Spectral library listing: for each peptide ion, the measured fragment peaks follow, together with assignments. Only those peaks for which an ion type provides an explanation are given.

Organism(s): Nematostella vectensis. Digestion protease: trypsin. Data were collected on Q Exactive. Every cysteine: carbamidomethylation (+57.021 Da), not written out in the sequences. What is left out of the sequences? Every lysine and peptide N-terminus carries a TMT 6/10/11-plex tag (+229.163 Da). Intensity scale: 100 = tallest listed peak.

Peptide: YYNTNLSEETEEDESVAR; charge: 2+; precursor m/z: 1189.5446
102.055	3	E immonium
112.087	6	R-NH3 immonium
136.075	3	Y immonium
157.108	3	y(1)-H2O
158.092	9	y(1)-NH3
175.118	46	y(1)
216.097	4	NT internal
229.129	11	y(2)-NH3
230.169	100	cleaved tag
231.097	5	ET internal
241.081	2	EE-H2O internal
245.076	4	ED internal
246.155	9	y(2)
259.091	2	EE internal
342.128	2	EET-H2O internal
345.222	5	y(3)
346.123	3	SEE internal
360.139	3	EET internal
365.237	31	a(1)
393.232	62	b(1)
432.255	27	y(4)
528.300	11	a(2)
543.285	5	y(5)-H2O
556.294	25	b(2)
561.297	68	y(5)
642.341	5	a(3)
658.316	2	y(6)-H2O
670.337	27	b(3)
676.323	14	y(6)
743.391	8	a(4)
771.384	14	b(4)
805.365	15	y(7)
857.429	5	a(5)
867.417	3	b(5)-H2O
885.427	26	b(5)
934.409	4	y(8)
970.515	6	a(6)
998.511	19	b(6)
1035.455	11	y(9)
1085.542	8	b(7)
1146.489	3	y(10)-H2O
1164.497	8	y(10)
1180.543	2	precursor-H2O^2
1197.568	3	b(8)-NH3
1214.582	9	b(8)
1293.539	5	y(11)
1326.606	2	b(9)-NH3
1343.624	6	b(9)
1362.562	2	y(12)-H2O
1380.569	14	y(12)
1444.677	2	b(10)
1493.652	8	y(13)
1590.678	2	y(14)-NH3
1607.692	6	y(14)
1708.734	5	y(15)
1805.770	3	y(16)-NH3
1817.775	4	b(13)
1822.786	5	y(16)
1985.848	5	y(17)
Confidence: 0.99

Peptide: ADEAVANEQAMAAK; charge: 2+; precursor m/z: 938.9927
101.071	5	Q immonium
230.169	100	cleaved tag
273.211	15	a(1)
301.206	21	b(1)
376.274	61	y(1)
416.232	69	b(2)
443.187	3	ANEQ internal
447.311	43	y(2)
517.280	12	a(3)
518.348	43	y(3)
545.274	48	b(3)
588.317	7	a(4)
616.311	66	b(4)
649.387	27	y(4)
687.385	14	a(5)
715.378	65	b(5)
720.424	25	y(5)
786.415	33	b(6)
831.458	4	y(6)-NH3
848.482	23	y(6)
900.460	19	b(7)
959.516	3	y(7)-H2O
977.525	19	y(7)
1029.500	26	b(8)
1091.565	27	y(8)
1129.566	5	a(9)
1140.527	3	b(9)-NH3
1157.557	30	b(9)
1162.603	43	y(9)
1211.572	4	b(10)-NH3
1228.592	25	b(10)
1261.674	14	y(10)
1332.708	14	y(11)
1342.602	3	b(11)-NH3
1359.635	16	b(11)
1430.672	14	b(12)
1461.748	14	y(12)
1501.707	12	b(13)
1576.768	8	y(13)
Confidence: 0.99

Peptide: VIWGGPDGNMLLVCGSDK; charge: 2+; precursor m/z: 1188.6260
104.053	1	M immonium
159.091	2	W immonium
213.086	2	PD internal
230.169	100	cleaved tag
270.108	2	GPD internal
301.243	37	a(1)
303.111	1	GNM internal
327.129	2	GGPD internal
329.237	82	b(1)
359.248	1	y(1)-NH3
376.275	62	y(1)
384.150	3	PDGN internal
414.327	10	a(2)
442.321	66	b(2)
491.301	7	y(2)
515.190	1	PDGNM internal
578.333	5	y(3)
600.405	8	a(3)
628.400	19	b(3)
635.354	16	y(4)
685.421	16	b(4)
714.447	1	a(5)
742.442	11	b(5)
777.375	1	y(5)-H2O
778.359	3	y(5)-NH3
795.384	27	y(5)
894.452	17	y(6)
954.522	14	b(7)
1007.537	12	y(7)
1011.543	2	b(8)
1120.620	6	y(8)
1125.586	7	b(9)
1251.661	3	y(9)
1256.625	7	b(10)
1341.712	1	a(11)
1365.703	1	y(10)
1369.708	4	b(11)
1422.723	8	y(11)
1482.792	3	b(12)
1581.859	2	b(13)
1634.799	2	y(13)
1691.822	2	y(14)
1748.848	3	y(15)
1934.929	2	y(16)
Confidence: 0.99